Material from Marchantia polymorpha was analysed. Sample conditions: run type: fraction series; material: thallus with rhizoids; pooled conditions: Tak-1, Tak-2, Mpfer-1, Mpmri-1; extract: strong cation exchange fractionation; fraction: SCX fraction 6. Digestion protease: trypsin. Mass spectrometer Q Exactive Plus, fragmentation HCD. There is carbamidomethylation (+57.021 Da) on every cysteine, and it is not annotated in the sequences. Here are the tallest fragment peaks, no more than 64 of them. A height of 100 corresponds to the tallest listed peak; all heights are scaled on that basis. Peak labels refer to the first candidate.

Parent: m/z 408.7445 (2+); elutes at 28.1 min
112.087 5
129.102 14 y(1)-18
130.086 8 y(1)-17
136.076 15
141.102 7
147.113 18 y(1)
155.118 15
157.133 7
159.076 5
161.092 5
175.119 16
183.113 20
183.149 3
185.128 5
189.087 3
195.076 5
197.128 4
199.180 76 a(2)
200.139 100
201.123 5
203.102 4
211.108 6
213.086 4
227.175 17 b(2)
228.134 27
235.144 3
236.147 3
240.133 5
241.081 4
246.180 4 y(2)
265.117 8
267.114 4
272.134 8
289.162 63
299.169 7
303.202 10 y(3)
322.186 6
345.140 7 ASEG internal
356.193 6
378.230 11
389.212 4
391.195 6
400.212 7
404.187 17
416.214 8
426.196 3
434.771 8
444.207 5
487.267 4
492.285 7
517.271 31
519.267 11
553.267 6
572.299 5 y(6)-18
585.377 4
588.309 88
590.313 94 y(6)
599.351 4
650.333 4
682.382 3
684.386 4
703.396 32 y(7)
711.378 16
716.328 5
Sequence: LLASEGVK
Probability correct: 99%
Modified residues: none
Intensity explained: 31%
Measured neutral mass: 815.474 Da
Residues the ladder does not order: A3-E5